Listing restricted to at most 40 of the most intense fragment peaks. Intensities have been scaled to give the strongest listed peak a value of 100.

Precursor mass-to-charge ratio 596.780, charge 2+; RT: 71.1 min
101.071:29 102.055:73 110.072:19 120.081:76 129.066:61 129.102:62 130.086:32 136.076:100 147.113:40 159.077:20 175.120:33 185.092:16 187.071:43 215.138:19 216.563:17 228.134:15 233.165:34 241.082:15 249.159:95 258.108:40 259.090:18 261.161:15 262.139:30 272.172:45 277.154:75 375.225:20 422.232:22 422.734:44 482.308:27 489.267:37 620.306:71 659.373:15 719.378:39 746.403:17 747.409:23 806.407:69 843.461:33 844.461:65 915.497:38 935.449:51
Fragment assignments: 147.113 = y1, 262.139 = y2, 375.225 = y3, 489.267 = y4, 620.306 = y5, 719.378 = y6, 806.407 = y7, 935.449 = y8, 129.066 = b2, 258.108 = b3, 129.102 = y1-H2O, 130.086 = y1-NH3, 101.071 = a2, 102.055 = imm E
Best hit: AGEESVMNLDK [99%]
Modifications: none; Molecular formula: C48H81N13O20S; Intensity explained: 41%; Bond coverage: 9 of 10; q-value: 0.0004; Protein match: Succinate dehydrogenase [ubiquinone] flavoprotein subunit, mitochondrial (SDHA, P31040); Position in protein: 488-498; Precursor neutral mass: 1191.545 Da; Stretches of unproven order: A1-G2

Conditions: Sample: Homo sapiens. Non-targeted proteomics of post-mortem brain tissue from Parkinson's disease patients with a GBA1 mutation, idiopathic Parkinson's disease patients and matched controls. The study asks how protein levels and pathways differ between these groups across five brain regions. Experimental condition: material: brain tissue; clinical group: idiopathic Parkinson's disease. The sample was digested using trypsin. Run on Q Exactive HF, fragmented with HCD.